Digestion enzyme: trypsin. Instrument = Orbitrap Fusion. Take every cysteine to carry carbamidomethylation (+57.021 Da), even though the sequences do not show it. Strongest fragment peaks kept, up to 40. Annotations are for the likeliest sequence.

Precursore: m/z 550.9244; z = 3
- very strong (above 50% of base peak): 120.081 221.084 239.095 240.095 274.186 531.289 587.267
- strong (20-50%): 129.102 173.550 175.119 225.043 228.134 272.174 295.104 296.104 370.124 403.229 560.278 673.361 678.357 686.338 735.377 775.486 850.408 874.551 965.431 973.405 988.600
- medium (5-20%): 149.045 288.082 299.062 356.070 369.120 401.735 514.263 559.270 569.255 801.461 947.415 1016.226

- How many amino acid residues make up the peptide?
  Residues: 14.

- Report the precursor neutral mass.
  Neutral mass = 3 × (m/z − 1.00728) = 1649.751 Da.

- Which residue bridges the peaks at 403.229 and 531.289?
  Observed difference: 128.060. Matching residue: glutamine (Q). Residue mass: 128.059.

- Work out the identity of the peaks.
  120.081,Imm-F
175.119,y1
274.186,y2
288.082,DDG internal
403.229,y3
514.263,y4-NH3
531.289,y4
559.270,a5
569.255,b5-H2O
587.267,b5
678.357,y5
686.338,b6
735.377,y6
850.408,y7
947.415,y8-H2O
965.431,y8
973.405,b9

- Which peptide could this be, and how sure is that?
  KDDEVVDDGFQEVR - 99%

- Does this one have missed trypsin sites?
  Yes; the enzyme missed 1, after K1.

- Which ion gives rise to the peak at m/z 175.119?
  m/z 175.119 is y1: the last residue (R), charge 1+.

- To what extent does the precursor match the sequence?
  -1.2 ppm, based on a calculated m/z of 550.9250.

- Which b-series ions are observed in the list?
  b5, b6 and b9.